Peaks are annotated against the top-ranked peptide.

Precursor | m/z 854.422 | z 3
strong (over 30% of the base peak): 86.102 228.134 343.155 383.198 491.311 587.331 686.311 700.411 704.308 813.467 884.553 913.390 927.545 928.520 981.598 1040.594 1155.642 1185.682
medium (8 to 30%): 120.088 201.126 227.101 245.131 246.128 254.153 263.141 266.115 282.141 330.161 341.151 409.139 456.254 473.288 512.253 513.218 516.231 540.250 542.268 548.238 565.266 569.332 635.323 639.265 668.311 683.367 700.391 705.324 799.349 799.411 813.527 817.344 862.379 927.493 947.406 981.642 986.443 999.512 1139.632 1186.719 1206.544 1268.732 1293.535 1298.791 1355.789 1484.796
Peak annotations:
- 456.254: y4-17
- 473.288: y4
- 569.332: y10-18^2
- 587.331: y5
- 686.311: b7-18
- 700.411: y6
- 704.308: b7
- 927.545: y8
- 1155.642: y10
- 1268.732: y11
- 1293.535: b12
- 1355.789: y12
- 1484.796: y13
Peptide call: TSGDTLELMEESLDINLLNNAIR (high, 90%)
PTMs: none | Chemical formula: C107H181N29O41S | Explained intensity: 28% | Taxon: Homo sapiens | Order taken from the database: T1-E7, L8-E10, D14-I15, N16-L17, N20-R23

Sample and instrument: Sample source (organism): Homo sapiens. Tryptic digest of 4 µg cell lysate injected directly onto a 2 m, 100 µm i.d. monolithic silica C18 capillary column; 8 h gradient at 500 nL/min; TripleTOF 5600. The sample: strain: 201B7 induced pluripotent stem cell line (passage 32); material: cell lysate tryptic digest. Protein digestion was performed with trypsin. Mass spectrometer: TripleTOF 5600.